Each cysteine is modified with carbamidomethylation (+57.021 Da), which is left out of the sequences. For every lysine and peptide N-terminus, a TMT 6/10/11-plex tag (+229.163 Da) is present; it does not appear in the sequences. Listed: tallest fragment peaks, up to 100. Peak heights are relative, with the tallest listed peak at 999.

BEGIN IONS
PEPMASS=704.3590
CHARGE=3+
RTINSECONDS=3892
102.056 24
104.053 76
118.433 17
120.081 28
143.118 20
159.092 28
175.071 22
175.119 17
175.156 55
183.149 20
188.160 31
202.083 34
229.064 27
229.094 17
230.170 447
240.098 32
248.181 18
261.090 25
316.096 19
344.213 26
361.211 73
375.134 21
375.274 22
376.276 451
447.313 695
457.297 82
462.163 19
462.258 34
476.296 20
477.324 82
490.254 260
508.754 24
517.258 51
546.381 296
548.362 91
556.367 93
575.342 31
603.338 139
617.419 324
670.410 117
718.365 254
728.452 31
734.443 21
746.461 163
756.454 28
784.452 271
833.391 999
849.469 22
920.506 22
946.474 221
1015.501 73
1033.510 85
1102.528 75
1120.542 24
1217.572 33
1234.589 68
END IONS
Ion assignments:
| m/z | ion |
|---|---|
| 376.276 | y1 +K |
| 447.313 | y2 +A |
| 546.381 | y3 +V |
| 617.419 | y4 +A |
| 746.461 | y5 +E |
| 361.211 | b1 +M |
| 490.254 | b2 +E |
| 603.338 | b3 +I |
| 718.365 | b4 +D |
| 833.391 | b5 +D |
| 946.474 | b6 +L |
| 1033.510 | b7 +S |
| 1120.542 | b8 +S |
| 1234.589 | b9 +N |
| 728.452 | y5-H2O |
| 1015.501 | b7-H2O |
| 1102.528 | b8-H2O |
| 462.258 | a2 |
| 575.342 | a3 |
| 175.071 | SS internal |
| 202.083 | SN internal |
| 261.090 | ME internal |
| 375.134 | NME internal |
| 462.163 | SNME internal |
| 102.056 | immonium E |
| 104.053 | immonium M |
| 230.170 | whole tag |
Assignment: MEIDDLSSNMEAVAK 99%
Theoretical neutral mass: 2110.0692 Da | Intensity explained: 79% | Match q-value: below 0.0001 | Measured neutral mass: 2110.055 Da

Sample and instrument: Derived from Danio rerio. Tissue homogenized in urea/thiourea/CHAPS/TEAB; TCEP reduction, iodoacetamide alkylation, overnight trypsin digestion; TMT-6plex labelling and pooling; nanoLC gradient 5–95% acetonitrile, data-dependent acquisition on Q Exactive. Sample details: material: testis; time: 21 days exposure. The digesting enzyme was trypsin. These spectra were measured on Q Exactive.